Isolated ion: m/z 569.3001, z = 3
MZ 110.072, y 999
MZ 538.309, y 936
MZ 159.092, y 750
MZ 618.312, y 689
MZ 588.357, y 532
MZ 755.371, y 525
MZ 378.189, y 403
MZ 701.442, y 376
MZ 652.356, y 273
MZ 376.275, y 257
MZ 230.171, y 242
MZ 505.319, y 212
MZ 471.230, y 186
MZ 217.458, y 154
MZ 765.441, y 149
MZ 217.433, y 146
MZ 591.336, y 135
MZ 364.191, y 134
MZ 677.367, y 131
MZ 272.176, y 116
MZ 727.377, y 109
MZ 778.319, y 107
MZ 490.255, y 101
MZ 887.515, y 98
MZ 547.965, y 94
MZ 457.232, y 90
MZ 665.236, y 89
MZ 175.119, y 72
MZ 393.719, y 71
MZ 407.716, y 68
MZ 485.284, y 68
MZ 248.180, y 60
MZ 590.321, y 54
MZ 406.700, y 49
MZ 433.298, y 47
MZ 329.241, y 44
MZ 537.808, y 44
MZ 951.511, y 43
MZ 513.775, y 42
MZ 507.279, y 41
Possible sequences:
1. [TMT6plex]-EMQHWIM[Oxidation]EK[TMT6plex] (very high, 99%)
Modifications: a TMT 6/10/11-plex tag on the N-terminus, oxidation on M7 and a TMT 6/10/11-plex tag on K9; Calculated mass: 1704.8733 Da; Precursor error: +3.0 ppm; Matched intensity: 70%; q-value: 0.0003; Source protein: 45 kDa calcium-binding protein (Sdf4, Q91ZS3); Measured neutral mass: 1704.878 Da
Peaks accounted for:
376.275: y1
505.319: y2
652.356: y3
765.441: y4
951.511: y5
490.255: b2
618.312: b3
755.371: b4
378.189: b4++
471.230: b5++
588.357: y3-CH4SO
701.442: y4-CH4SO
887.515: y5-CH4SO
590.321: a3
727.377: a4
547.965: prec-CH4SO+++
110.072: immonium H
159.092: immonium W
230.171: cleaved tag

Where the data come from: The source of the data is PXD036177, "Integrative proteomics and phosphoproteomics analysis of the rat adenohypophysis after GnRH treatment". The biological source of the sample is Rattus norvegicus. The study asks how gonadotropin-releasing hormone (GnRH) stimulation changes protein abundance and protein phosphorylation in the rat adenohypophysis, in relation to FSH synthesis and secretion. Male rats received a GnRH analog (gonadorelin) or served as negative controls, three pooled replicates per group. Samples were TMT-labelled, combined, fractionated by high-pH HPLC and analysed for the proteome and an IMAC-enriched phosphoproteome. The sample: material: adenohypophysis; multiplexed conditions: negative control and GnRH (gonadorelin) treated. Proteolytic enzyme: trypsin. The spectra come from Q Exactive HF, and fragmentation was by HCD.